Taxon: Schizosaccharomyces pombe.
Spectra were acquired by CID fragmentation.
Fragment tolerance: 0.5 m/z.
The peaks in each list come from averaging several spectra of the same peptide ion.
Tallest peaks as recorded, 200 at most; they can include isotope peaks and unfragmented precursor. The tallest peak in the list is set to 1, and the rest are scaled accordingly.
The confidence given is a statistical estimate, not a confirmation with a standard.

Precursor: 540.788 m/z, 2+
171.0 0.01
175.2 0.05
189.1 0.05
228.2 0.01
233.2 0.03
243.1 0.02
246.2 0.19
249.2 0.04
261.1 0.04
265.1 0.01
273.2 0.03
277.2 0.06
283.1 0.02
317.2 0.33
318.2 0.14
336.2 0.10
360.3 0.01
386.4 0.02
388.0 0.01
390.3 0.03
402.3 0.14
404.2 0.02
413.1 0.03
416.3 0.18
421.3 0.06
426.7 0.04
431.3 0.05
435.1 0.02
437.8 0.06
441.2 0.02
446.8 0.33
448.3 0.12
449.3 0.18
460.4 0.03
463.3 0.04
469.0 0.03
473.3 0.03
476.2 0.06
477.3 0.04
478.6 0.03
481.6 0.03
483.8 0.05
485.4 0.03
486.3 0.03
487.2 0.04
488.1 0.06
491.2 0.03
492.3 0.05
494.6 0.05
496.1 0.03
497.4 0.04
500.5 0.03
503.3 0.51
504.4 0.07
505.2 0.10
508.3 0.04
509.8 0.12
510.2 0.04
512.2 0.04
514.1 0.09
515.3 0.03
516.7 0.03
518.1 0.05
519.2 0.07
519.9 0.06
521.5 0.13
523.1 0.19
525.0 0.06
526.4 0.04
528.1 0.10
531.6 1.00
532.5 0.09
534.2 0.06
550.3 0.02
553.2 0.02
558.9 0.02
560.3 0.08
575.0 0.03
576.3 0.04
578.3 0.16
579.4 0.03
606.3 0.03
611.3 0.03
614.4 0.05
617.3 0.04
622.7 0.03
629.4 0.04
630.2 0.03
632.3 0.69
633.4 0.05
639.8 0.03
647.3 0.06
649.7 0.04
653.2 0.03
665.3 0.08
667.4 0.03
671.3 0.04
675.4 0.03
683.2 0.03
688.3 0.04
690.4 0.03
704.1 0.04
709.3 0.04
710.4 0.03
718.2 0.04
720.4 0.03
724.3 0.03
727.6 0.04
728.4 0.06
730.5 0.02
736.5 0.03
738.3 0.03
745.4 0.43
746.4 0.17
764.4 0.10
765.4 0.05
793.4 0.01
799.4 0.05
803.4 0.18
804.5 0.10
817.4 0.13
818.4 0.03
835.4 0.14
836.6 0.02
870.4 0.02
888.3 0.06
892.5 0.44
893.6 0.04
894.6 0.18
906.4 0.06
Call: STFLESVAAR
Reliability: confident, 99%
PTMs: none | Cleavages seen: 8 of 9 | Source protein: Uncharacterized ABC transporter ATP-binding protein C16H5.08c (SPBC16H5.08c, O42943) | Residues: 115-124 | Species: Schizosaccharomyces pombe | Residues the ladder does not order: S1-T2
Identified fragments: 175.2 y1; 189.1 b2; 228.2 y2-H2O; 246.2 y2; 317.2 y3; 336.2 b3; 416.3 y4; 421.3 a4; 431.3 b4-H2O; 446.8 y8++; 449.3 b4; 486.3 y5-NH3; 503.3 y5; 504.4 y5 M+1; 531.6 parent-H2O++; 560.3 b5-H2O; 578.3 b5; 579.4 b5 M+1; 632.3 y6; 633.4 y6 M+1; 647.3 b6-H2O; 665.3 b6; 728.4 y7-NH3; 745.4 y7; 764.4 b7; 765.4 b7 M+1; 817.4 b8-H2O; 818.4 b8-H2O M+1; 835.4 b8; 836.6 b8 M+1; 892.5 y8; 893.6 y8 M+1; 906.4 b9